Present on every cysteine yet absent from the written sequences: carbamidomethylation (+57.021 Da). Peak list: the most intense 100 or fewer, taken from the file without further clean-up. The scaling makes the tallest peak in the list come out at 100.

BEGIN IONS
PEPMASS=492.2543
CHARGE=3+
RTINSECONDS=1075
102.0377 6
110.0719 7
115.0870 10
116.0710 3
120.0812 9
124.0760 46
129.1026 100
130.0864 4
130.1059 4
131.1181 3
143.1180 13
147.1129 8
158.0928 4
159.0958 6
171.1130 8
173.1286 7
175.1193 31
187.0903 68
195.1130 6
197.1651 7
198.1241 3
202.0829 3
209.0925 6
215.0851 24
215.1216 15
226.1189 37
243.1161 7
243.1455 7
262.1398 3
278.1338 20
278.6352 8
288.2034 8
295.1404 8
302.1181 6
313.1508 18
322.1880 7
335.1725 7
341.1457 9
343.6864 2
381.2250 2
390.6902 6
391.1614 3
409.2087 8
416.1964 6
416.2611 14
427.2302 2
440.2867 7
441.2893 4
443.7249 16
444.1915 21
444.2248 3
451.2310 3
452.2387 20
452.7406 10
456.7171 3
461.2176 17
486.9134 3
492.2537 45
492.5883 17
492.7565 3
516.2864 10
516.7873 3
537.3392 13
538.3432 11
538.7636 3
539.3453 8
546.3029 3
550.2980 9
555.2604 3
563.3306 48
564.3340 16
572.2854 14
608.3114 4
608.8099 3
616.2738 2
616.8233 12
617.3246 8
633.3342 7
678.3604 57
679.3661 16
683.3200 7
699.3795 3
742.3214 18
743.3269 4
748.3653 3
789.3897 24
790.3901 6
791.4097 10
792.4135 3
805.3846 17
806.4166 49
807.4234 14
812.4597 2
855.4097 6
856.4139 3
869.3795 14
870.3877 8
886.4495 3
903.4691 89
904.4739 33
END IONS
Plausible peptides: no confident match
Observed mass: 1473.741 Da

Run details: Sample: Mus musculus. Recorded for this sample: strain: NIH3T3; material: cell lysate; extract: biotinylated 20(S)-hydroxycholesterol probe pulldown. The protease used was trypsin. The spectra were recorded with HCD fragmentation.